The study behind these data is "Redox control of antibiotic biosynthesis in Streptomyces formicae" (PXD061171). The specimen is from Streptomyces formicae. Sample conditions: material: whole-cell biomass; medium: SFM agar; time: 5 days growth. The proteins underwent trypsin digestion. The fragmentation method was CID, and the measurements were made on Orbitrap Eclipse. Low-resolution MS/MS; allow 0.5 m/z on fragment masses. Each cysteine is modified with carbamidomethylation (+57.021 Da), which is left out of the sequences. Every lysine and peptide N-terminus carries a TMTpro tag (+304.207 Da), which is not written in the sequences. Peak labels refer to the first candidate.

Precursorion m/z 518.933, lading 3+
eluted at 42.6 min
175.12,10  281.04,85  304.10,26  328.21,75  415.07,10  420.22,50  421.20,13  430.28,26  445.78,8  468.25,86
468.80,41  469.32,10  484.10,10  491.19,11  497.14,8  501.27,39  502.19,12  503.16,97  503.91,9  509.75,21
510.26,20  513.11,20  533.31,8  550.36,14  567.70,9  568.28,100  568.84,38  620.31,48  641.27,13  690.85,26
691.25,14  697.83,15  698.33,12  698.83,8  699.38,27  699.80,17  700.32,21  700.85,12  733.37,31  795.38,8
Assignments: 175.12: y1 | 550.36: y4 | 468.25: y7^2 | 420.22: b1 | 491.19: b2 | 620.31: b3 | 445.78: b5^2 | 503.16: b6^2 | 567.70: b7^2 | 641.27: b8^2 | 690.85: b9^2 | 513.11: precursor-H2O^3
Putative peptide: DAENRDEFVR (prob. 99%)
Modified residues: only the fixed ones
Molecular formula: C59[13C]7H104N18[15N]2O23
Matched intensity: 35%
Bonds covered: 8 of 9
From protein: Exopolyphosphatase (KY5_3290c, A0A291Q9R7)
Organism: Streptomyces formicae